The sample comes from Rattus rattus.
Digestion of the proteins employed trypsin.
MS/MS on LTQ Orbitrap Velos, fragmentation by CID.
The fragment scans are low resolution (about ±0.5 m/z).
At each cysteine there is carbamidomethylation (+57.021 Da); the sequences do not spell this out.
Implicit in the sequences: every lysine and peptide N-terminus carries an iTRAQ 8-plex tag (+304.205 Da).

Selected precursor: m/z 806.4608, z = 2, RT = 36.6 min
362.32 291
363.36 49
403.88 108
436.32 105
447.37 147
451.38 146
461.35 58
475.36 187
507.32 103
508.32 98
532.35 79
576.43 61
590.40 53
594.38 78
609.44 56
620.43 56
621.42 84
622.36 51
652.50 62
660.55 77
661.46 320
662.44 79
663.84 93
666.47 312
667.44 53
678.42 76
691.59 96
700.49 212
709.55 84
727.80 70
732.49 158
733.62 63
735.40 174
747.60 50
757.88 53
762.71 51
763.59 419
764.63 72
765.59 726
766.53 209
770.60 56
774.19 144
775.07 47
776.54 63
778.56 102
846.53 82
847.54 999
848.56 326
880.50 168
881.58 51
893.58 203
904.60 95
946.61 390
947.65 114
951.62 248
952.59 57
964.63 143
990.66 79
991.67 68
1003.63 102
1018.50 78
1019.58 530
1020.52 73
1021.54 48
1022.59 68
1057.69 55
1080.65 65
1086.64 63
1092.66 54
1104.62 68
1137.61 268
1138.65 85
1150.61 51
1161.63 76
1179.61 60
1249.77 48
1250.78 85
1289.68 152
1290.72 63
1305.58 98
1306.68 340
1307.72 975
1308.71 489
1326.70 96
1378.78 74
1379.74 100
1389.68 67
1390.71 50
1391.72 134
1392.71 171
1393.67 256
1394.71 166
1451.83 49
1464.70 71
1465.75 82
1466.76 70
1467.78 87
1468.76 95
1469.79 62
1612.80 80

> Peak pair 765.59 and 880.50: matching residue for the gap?
A gap of 114.91 fits aspartate (D), residue mass 115.03.

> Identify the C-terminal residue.
Lysine [K].

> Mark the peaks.
y(1) +K 451.38; y(3) +TG 609.44; y(4) +G 666.47; y(5) +V 765.59; y(6) +D 880.50; y(7) +A 951.62; y(8) +E 1080.65; y(9) +G 1137.61; y(10) +L 1250.78; b(1) +G 362.32; b(2) +L 475.36; b(3) +G 532.35; b(4) +E 661.46; b(5) +A 732.49; b(6) +D 847.54; b(7) +V 946.61; b(8) +G 1003.63; b(9) +T 1104.62; b(10) +G 1161.63; y(5)-H2O 747.60; b(9)-H2O 1086.64; a(2) 447.37; b(1) isotope 363.36; b(4) isotope 662.44; y(4) isotope 667.44; b(5) isotope 733.62; y(5) isotope 766.53; b(6) isotope 848.56; y(6) isotope 881.58; b(7) isotope 947.65; y(7) isotope 952.59; y(9) isotope 1138.65

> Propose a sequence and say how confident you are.
1) GLGEADVGTGK | secure

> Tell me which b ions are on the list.
b1, b2, b3, b4, b5, b6, b7, b8, b9 and b10.

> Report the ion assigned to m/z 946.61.
At m/z 946.61: b(7), corresponding to the first 7 residues (GLGEADV), charge 1+.